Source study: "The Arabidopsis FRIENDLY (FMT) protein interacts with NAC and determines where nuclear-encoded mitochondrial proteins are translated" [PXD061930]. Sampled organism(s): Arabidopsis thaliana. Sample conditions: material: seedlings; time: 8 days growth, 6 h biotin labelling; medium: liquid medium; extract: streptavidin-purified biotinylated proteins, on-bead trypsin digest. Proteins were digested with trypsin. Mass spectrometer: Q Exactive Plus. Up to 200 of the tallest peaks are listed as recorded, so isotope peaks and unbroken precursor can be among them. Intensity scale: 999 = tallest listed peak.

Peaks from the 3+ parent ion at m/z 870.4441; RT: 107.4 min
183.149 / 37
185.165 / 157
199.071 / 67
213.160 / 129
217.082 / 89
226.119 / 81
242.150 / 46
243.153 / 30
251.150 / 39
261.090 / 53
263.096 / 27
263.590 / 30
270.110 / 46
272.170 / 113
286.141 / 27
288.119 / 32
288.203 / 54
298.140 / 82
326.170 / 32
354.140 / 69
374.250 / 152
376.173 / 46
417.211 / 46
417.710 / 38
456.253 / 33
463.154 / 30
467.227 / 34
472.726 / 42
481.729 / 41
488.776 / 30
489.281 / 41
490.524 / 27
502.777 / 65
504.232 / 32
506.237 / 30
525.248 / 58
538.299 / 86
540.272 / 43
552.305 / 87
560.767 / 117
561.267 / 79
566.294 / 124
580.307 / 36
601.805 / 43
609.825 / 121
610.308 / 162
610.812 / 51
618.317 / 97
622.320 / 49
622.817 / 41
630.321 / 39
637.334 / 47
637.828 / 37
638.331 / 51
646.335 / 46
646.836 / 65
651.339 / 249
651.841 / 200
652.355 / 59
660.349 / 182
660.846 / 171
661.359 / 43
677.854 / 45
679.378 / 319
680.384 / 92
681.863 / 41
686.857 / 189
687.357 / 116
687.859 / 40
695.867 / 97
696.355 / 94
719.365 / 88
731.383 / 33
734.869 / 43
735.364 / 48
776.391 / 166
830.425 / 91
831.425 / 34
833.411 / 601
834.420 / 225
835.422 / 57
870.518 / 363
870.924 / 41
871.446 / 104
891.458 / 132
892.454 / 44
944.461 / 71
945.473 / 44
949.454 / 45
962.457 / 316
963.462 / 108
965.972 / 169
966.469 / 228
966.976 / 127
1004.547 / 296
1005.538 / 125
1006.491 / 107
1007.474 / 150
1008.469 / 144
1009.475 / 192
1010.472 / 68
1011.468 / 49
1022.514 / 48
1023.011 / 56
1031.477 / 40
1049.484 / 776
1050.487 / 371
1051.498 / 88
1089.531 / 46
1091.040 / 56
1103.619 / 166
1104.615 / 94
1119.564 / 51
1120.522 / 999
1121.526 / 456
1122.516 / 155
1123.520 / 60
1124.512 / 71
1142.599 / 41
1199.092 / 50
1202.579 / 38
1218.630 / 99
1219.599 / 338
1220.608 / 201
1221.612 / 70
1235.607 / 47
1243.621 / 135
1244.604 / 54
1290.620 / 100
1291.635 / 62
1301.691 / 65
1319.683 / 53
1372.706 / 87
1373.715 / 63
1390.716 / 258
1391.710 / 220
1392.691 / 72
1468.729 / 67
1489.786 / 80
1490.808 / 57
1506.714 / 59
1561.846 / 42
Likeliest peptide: VLSEHLPDLVDTAVASEGGTEDAKR, almost certain
Modified residues: none; Bond coverage: 19 of 24; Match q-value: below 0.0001; Source protein: Pantothenate kinase 2 (PANK2, Q8L5Y9); Residues: 553-577; Precursor neutral mass: 2608.310 Da
Peak labels: a2 (185.165), SE-18 internal (199.071), b2 (213.160), SE internal (217.082), AVA internal (242.150), HL internal (251.150), DTA-18 internal (270.110), DTA internal (288.119), LPD internal (326.170), SEH internal (354.140), y3 (374.250), y8^2+ (417.211), y8^2+ iso1 (417.710), LSEH internal (467.227), y9-18^2+ (472.726), y9^2+ (481.729), y4 (489.281), b9^2+ (502.777), y10^2+ (525.248), a5 (538.299), b10^2+ (552.305), y11^2+ (560.767), y11^2+ iso1 (561.267), b5 (566.294), b11^2+ (609.825), y12^2+ (610.308), y12^2+ iso1 (610.812), y5 (618.317), b12-18^2+ (651.339), b12-18^2+ iso1 (651.841), b12^2+ (660.349), b12^2+ iso1 (660.846), b6 (679.378), b6 iso1 (680.384), b13-18^2+ (686.857), b13-18^2+ iso1 (687.357), b13-18^2+ iso2 (687.859), b13^2+ (695.867), y14^2+ (696.355), y6 (719.365), y7 (776.391), y8 (833.411), y8 iso1 (834.420), y8 iso2 (835.422), b8 (891.458), b8 iso1 (892.454), y9-18 (944.461), y9 (962.457), y9 iso1 (963.462), y19^2+ (965.972), y19^2+ iso1 (966.469), y19^2+ iso2 (966.976), b9 (1004.547), y20^2+ (1022.514), y20^2+ iso1 (1023.011), y10-18 (1031.477), y10 (1049.484), y10 iso1 (1050.487), y10 iso2 (1051.498), y21^2+ (1091.040), b10 (1103.619), b10 iso1 (1104.615), y11 (1120.522), y11 iso1 (1121.526), y23^2+ (1199.092), y12-17 (1202.579), b11 (1218.630), y12 (1219.599), y12 iso1 (1220.608), y12 iso2 (1221.612), y13 (1290.620), y13 iso1 (1291.635), b12-18 (1301.691), b12 (1319.683), b13-18 (1372.706), b13-18 iso1 (1373.715), b13 (1390.716), b13 iso1 (1391.710), b14 (1489.786), y15 (1506.714)